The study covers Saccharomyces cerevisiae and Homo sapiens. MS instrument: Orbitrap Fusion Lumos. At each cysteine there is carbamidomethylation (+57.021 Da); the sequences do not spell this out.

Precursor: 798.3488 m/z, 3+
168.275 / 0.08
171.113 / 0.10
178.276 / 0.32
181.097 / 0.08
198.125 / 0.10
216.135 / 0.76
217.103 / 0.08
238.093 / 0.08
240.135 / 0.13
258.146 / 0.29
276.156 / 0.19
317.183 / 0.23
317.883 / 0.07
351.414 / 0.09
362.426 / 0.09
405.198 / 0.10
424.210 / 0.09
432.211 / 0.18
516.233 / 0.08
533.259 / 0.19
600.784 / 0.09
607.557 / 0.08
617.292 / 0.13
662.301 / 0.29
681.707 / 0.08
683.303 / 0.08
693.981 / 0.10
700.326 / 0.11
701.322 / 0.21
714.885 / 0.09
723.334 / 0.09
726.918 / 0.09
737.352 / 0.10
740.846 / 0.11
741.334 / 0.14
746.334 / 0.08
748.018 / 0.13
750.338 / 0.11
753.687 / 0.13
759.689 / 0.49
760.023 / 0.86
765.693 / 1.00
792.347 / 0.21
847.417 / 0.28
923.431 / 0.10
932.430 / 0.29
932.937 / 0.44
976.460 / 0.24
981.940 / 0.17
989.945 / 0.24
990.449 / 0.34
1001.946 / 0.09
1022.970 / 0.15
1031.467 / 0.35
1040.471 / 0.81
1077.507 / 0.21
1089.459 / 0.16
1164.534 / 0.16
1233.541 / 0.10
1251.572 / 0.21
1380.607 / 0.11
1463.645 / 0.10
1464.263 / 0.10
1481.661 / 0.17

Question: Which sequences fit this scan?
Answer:
1) SKTDGS(ph)QKTESSTEGKEQEEK, 98%

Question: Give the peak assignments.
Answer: b_2-H2O = 198.125; b_2 = 216.135; y_2-H2O = 258.146; y_2 = 276.156; b_3 = 317.183; y_3 = 405.198; y_7^2 = 424.210; b_4 = 432.211; y_4-NH3 = 516.233; y_4 = 533.259; y_5 = 662.301; y_13^2 = 741.334; p-H3PO4^3 = 765.693; p-H2O^3 = 792.347; y_7 = 847.417; y_17-H3PO4^2 = 932.430; y_17-H3PO4^2+i = 932.937; y_8 = 976.460; y_18-H3PO4^2 = 989.945; y_18-H3PO4^2+i = 990.449; y_19-H3PO4^2 = 1040.471; y_9 = 1077.507; y_19^2 = 1089.459; y_10 = 1164.534; y_11 = 1251.572; y_12 = 1380.607; y_13-H2O = 1463.645; y_13 = 1481.661

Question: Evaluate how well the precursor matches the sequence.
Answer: Error in ppm: -1.4 (calculated m/z 798.3499).

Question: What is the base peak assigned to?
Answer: For m/z 765.693, the assignment is p-H3PO4^3: the whole peptide after loss of phosphoric acid.